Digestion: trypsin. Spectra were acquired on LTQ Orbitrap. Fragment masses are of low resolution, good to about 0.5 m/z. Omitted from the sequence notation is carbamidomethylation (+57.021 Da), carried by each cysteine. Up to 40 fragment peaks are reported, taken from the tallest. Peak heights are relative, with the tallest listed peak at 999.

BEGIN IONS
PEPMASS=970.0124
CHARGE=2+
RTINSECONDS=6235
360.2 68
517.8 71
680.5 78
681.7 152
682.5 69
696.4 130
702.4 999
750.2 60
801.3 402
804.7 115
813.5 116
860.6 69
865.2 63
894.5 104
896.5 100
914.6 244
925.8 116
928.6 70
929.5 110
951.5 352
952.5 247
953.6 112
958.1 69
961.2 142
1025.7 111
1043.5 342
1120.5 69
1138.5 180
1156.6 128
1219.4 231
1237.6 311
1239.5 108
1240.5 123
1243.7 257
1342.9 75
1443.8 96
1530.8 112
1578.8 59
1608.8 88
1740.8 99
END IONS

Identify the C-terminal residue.
Arginine, written R.

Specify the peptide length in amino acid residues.
The peptide has 17 residues.

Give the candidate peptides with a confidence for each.
TPPISTVSIEIVPDEWR
P(correct): 99%

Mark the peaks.
b7: 696.4
y5: 702.4
y6: 801.3
y14-H2O^2: 813.5
b9: 896.5
y7: 914.6
precursor-H2O^2: 961.2
b10: 1025.7
y8: 1043.5
b11-H2O: 1120.5
b11 or y9-H2O: 1138.5
y9: 1156.6
b12: 1237.6
y10: 1243.7
y11: 1342.9
y12: 1443.8
y13: 1530.8
b15: 1578.8
y15: 1740.8

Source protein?
mRNA transport regulator MTR10 (MTR10, Q99189), residues 840 to 856.

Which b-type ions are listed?
b7, b9, b10, b12 and b15.

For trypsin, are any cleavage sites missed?
There are none.